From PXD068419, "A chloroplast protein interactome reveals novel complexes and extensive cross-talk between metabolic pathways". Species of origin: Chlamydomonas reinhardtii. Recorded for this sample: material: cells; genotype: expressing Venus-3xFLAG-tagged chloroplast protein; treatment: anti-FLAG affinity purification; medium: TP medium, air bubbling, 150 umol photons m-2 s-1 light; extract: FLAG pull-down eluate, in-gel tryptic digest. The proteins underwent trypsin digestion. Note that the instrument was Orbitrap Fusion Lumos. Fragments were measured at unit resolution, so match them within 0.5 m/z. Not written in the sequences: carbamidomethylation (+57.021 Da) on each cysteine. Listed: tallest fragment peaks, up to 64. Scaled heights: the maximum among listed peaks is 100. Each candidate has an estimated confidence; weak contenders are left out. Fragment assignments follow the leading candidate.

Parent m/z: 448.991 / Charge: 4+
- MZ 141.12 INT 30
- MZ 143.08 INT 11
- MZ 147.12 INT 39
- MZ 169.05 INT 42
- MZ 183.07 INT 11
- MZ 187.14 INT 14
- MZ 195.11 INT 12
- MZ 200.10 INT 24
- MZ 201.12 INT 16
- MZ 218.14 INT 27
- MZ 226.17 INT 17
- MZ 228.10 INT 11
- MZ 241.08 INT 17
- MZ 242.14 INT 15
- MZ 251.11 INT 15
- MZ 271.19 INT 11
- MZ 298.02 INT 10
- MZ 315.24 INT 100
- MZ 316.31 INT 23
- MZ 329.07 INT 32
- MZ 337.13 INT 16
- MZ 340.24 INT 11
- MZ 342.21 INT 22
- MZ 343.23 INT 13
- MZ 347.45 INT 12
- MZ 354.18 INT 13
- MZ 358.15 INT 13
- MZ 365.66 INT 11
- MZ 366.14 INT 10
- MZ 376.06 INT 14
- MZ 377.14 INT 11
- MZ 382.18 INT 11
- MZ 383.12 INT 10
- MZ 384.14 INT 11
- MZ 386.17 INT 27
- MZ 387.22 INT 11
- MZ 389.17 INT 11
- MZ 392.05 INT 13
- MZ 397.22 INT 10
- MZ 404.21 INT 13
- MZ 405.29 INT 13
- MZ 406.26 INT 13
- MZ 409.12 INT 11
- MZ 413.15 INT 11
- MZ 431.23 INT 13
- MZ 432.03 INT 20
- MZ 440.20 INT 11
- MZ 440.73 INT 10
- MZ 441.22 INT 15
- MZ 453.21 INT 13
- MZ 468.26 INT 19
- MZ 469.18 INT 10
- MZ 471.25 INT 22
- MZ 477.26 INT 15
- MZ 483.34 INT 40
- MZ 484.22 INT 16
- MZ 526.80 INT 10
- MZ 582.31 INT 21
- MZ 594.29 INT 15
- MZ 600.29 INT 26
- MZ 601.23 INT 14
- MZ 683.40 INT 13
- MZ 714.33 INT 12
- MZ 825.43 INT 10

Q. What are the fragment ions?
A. 147.12 -> y1, 218.14 -> y2, 315.24 -> y3, 386.17 -> y4, 483.34 -> y5, 143.08 -> b2, 271.19 -> b3, 342.21 -> b4, 471.25 -> b5, 600.29 -> b6, 825.43 -> b8, 413.15 -> b8++, 477.26 -> b9++, 526.80 -> b10++, 200.10 -> y2-H2O, 594.29 -> y6-H2O, 453.21 -> b5-H2O, 582.31 -> b6-H2O or b11-H2O++, 484.22 -> y5 isotope

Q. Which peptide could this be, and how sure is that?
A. AAKAEEPKQVEEPAPAK
Assignment confidence: confident
Could also be: none

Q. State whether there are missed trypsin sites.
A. 2, C-terminal to K3 and K8.